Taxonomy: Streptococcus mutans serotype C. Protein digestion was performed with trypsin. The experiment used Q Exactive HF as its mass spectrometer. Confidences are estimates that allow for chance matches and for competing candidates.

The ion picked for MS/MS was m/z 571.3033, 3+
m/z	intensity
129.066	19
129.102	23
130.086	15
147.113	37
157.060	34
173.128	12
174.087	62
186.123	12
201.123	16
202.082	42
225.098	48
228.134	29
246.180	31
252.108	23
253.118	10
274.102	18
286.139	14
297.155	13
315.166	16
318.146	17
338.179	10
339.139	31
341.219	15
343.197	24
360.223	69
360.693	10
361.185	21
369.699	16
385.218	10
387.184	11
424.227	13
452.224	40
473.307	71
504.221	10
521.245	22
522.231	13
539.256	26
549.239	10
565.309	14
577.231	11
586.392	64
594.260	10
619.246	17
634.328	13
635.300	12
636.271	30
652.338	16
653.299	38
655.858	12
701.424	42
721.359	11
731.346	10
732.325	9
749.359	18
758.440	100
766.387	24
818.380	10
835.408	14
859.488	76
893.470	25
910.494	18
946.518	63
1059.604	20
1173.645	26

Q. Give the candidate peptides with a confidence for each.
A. NSLSHNLSTGDLLNVK [firm]

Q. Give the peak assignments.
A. 129.102 = y1-H2O | 130.086 = y1-NH3 | 147.113 = y1 | 173.128 = internal SL-CO | 174.087 = a2 | 201.123 = internal SL | 202.082 = b2 | 225.098 = internal SH | 228.134 = internal NL | 246.180 = y2 | 252.108 = internal HN | 274.102 = internal TGD | 286.139 = internal GDL | 297.155 = b3-H2O | 315.166 = b3 | 318.146 = b6-H2O++ | 338.179 = internal LSH | 339.139 = internal SHN | 341.219 = internal LLN | 343.197 = y3-NH3 | 360.223 = y3 | 387.184 = internal TGDL | 452.224 = internal LSHN | 473.307 = y4 | 521.245 = b5-H2O | 522.231 = b5-NH3 | 539.256 = b5 | 586.392 = y5 | 636.271 = b6-NH3 | 653.299 = b6 | 655.858 = y12++ | 701.424 = y6 | 749.359 = b7-NH3 | 758.440 = y7 | 766.387 = b7 | 835.408 = b8-H2O | 859.488 = y8 | 946.518 = y9 | 1059.604 = y10 | 1173.645 = y11

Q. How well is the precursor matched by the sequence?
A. -1.2 ppm, based on a calculated m/z of 571.3040.

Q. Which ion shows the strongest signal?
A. The signal at m/z 758.440 corresponds to y7, namely the last 7 residues (GDLLNVK), charge 1+.

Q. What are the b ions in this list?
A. b2, b3, b5, b6 and b7.